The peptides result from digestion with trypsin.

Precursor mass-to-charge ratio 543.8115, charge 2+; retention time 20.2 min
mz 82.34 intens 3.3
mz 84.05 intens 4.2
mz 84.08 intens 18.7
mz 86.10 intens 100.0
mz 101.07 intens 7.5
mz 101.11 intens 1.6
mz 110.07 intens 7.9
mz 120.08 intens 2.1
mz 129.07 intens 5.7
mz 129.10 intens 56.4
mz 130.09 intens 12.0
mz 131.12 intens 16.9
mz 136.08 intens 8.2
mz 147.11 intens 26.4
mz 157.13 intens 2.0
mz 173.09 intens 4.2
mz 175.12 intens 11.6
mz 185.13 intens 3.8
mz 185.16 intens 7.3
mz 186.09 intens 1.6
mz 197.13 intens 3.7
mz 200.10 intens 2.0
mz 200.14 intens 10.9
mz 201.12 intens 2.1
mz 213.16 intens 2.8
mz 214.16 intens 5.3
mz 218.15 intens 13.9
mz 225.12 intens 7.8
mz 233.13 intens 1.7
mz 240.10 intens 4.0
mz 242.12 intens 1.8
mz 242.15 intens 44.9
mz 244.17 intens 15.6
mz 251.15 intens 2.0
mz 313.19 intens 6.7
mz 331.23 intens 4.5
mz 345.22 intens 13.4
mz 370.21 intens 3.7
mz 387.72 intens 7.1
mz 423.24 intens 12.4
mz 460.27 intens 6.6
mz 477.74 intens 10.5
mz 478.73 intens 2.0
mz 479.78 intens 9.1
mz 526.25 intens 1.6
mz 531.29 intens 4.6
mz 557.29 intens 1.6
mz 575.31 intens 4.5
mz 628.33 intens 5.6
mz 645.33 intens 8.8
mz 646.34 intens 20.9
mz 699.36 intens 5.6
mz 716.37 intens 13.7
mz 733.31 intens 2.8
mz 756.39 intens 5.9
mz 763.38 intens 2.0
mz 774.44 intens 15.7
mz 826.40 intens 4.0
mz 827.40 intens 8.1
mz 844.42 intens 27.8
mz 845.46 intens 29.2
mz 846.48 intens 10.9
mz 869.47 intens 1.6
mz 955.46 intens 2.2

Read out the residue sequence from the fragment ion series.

With m/z 543.8115 and charge 2+, the precursor has a neutral mass of 1085.608 Da.

y ladder (C-terminus first), start = water + proton (19.018):
y1 147.11: +128.09 = K
y2 218.15: +71.04 = A
y3 331.23: +113.08 = L/I
y4 460.27: +129.04 = E
y5 575.31: +115.04 = D
y6 646.34: +71.03 = A
y7 774.44: +128.10 = K
Subtract the last y ion from the whole peptide (MH+): 312.18 = an open gap

b ladder as read from the N-terminus, with a proton (1.007) as the base:
b? 129.07: +128.06 = a gap consistent with Q, or A + G
b? 242.15: +113.08 = L/I
b? 313.19: +71.04 = A
b? 756.39: +443.20 = an open gap
b? 869.47: +113.08 = L/I
Whole peptide (MH+, less water) minus the last b ion: 199.14 = a gap consistent with A + K

So far the sequence reads [128.06]LAKADELAK, with masses in place of the unread parts. L is written for L/I.

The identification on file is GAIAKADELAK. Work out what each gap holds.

GA accounts for the 128.06 gap (calc. 128.059).
Whole peptide: calculated 1085.608 Da, measured 1085.608.

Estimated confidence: 0.99
Explained peaks: {"84.05": "immonium E-H2O", "84.08": "immonium K-NH3", "86.10": "immonium L/I", "101.07": "a2", "101.11": "immonium K", "129.07": "b2", "129.10": "y1-H2O", "130.09": "y1-NH3", "147.11": "y1", "157.13": "AI-CO internal", "185.13": "AI internal", "200.14": "y2-H2O", "201.12": "y2-NH3", "214.16": "a3", "218.15": "y2", "242.15": "b3", "313.19": "b4", "331.23": "y3", "387.72": "y7^2", "423.24": "y8^2", "460.27": "y4", "479.78": "y9^2", "557.29": "y5-H2O", "575.31": "y5", "628.33": "y6-H2O", "646.34": "y6", "756.39": "b8", "774.44": "y7", "869.47": "b9"}
Likely co-fragmented peptide: IQQANADGLR, charge 2, m/z 543.29; its peaks: y1 175.12, y3 345.22, b3 370.21, y5 531.29, y6 645.33, y7 716.37, y8 844.42